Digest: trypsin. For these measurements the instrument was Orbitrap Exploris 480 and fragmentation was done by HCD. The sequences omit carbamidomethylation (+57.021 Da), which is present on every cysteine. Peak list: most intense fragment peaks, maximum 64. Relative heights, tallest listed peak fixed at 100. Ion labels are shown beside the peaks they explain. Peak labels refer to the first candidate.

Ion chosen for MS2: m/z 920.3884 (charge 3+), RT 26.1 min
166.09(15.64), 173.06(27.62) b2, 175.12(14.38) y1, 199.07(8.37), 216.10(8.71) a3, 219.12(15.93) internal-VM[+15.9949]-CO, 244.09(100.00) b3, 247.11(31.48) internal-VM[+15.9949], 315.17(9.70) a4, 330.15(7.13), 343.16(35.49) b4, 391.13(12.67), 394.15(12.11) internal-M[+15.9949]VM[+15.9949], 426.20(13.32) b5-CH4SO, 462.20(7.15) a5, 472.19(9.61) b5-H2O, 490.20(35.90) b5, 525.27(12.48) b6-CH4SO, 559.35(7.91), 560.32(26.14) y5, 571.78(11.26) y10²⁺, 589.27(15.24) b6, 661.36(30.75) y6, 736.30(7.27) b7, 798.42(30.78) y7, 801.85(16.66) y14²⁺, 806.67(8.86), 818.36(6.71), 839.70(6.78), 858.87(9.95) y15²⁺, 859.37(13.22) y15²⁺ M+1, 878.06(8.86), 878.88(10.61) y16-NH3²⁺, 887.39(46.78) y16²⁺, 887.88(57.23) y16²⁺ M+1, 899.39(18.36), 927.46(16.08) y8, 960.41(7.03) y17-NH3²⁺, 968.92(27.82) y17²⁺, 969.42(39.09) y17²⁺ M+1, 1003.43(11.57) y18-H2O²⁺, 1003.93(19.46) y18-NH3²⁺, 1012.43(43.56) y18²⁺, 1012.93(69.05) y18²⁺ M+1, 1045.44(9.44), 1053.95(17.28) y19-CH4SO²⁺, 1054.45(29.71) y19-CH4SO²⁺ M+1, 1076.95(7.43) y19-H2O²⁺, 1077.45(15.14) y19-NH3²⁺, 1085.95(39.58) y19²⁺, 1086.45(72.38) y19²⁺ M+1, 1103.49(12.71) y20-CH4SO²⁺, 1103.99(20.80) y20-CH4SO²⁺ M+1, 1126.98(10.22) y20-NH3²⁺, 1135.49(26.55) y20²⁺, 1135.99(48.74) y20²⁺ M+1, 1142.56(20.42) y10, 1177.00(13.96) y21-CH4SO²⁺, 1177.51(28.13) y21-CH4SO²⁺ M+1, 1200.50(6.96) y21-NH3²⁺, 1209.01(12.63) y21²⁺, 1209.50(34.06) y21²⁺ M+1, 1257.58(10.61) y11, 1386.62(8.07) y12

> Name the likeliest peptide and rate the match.
DGAVM[+15.9949]VM[+15.9949]SYGNSEEDSQEHTGSQLR (99%)

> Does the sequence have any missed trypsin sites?
Missed cleavages: none.

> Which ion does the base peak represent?
The peak at m/z 244.09 is the ion b3, which here means the first 3 residues (DGA), charge 1+.